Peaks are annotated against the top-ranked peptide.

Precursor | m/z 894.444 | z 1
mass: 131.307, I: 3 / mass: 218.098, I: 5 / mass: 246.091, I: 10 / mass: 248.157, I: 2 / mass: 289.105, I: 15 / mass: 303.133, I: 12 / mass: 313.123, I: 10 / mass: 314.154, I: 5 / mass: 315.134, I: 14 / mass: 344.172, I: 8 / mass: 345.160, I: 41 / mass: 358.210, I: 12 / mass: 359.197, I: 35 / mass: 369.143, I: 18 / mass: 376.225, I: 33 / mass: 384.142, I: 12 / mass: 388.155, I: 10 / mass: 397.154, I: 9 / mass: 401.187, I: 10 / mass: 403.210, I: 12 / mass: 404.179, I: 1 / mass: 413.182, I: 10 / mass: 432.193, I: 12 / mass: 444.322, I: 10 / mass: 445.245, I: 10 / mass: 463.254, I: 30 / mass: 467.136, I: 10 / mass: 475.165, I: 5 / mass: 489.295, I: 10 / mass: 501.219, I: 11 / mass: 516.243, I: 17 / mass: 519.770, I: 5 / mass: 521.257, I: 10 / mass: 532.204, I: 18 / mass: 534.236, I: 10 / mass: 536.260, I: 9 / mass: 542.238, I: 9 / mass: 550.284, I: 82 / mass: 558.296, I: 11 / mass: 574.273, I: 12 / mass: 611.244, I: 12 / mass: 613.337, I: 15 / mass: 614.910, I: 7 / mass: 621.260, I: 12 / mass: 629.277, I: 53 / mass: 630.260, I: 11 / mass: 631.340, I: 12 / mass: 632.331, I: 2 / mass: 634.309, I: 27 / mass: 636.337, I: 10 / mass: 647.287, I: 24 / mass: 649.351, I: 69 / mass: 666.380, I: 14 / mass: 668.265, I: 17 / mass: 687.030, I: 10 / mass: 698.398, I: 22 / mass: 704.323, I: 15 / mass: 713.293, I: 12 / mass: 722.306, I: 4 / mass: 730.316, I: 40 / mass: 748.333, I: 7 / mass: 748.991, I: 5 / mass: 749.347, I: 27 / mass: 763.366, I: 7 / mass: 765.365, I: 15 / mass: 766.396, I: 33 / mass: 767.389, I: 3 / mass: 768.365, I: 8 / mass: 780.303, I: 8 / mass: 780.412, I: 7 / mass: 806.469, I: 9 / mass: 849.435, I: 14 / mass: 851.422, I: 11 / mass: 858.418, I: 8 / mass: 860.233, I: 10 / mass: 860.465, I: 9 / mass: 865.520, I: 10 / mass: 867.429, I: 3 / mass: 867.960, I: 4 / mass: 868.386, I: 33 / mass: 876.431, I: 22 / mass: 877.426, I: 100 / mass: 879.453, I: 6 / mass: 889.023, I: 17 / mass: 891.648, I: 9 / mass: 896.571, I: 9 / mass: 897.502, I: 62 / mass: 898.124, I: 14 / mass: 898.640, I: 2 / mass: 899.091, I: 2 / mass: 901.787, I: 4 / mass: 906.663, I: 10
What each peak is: 218.098 is a2, 246.091 is b2, 248.157 is y2, 303.133 is internal SSQ, 345.160 is b3, 358.210 is y3-H2O, 376.225 is y3, 404.179 is internal SSQT, 432.193 is b4, 445.245 is y4-H2O, 463.254 is y4, 501.219 is b5-H2O, 550.284 is y5, 629.277 is b6-H2O, 630.260 is b6-NH3, 631.340 is y6-H2O, 632.331 is y6-NH3, 647.287 is b6, 649.351 is y6, 730.316 is b7-H2O, 748.333 is b7, 763.366 is y7-NH3, 876.431 is precursor-H2O, 877.426 is precursor-NH3
Proposed sequence: NMVSSQTK
Match probability: 0.99
Molecular formula: C35H63N11O14S
Calculated monoisotopic mass: 893.4277 Da
Intensity explained: 42%
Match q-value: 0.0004
Protein: Overexpressed in colon carcinoma 1 protein (OCC1, Q8TAD7)
Protein positions: 51-58

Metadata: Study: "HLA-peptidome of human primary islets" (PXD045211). Sample origin: Homo sapiens. Experimental condition: material: pancreatic islets; clinical group: non-diabetic donor; treatment: none (untreated); extract: HLA class I-bound peptides (W6/32 immunoprecipitation). Keep in mind that nobody digested this sample with a protease before measuring it. The measurements were made on timsTOF SCP.